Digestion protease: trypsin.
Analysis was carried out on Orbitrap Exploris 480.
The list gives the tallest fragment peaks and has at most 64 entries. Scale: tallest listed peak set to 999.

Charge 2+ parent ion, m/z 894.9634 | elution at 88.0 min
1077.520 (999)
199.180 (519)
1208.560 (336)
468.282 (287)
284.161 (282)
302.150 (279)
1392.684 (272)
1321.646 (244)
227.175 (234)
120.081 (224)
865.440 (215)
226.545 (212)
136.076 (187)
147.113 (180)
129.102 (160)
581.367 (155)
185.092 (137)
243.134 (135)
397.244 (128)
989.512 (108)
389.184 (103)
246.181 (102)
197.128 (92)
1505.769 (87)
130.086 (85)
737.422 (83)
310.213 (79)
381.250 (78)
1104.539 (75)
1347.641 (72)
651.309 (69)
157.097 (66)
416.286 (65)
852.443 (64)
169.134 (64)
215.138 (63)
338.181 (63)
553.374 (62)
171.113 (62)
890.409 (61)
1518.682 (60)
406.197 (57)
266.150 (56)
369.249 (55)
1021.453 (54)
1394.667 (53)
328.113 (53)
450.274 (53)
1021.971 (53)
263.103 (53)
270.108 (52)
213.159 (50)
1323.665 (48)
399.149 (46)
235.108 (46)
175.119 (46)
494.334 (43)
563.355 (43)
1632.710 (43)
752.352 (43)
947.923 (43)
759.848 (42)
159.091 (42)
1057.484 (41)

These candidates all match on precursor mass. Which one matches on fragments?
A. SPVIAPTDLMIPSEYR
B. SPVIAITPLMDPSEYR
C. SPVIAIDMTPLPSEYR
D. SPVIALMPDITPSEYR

Answer: D
Matched b and y ions by option: 10 for A, 12 for B, 12 for C and 15 for D.

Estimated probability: 99%
Assigned peaks:
* 175.119 = y1
* 338.181 = y2
* 651.309 = y5
* 752.352 = y6
* 865.440 = y7
* 1077.520 = y9
* 1208.560 = y10
* 1321.646 = y11
* 1392.684 = y12
* 1505.769 = y13
* 185.092 = b2
* 284.161 = b3
* 397.244 = b4
* 468.282 = b5
* 581.367 = b6
* 266.150 = b3-18
* 450.274 = b5-18
* 563.355 = b6-18
* 157.097 = a2
* 369.249 = a4
* 553.374 = a6
* 169.134 = int PV-28
* 197.128 = int PV
* 213.159 = int VI
* 215.138 = int IT
* 310.213 = int PVI
* 381.250 = int PVIA
* 494.334 = int PVIAL
* 136.076 = immonium Y
Apparently also in the isolation window: LLENTAFDFNGNGWDHDTGYGLVK, charge 3, m/z 895.09; its peaks: y1 147.113, b2 227.175, y2 246.181, y4 416.286, y7 737.422, y8 852.443, y9 989.512, y10 1104.539, y12 1347.641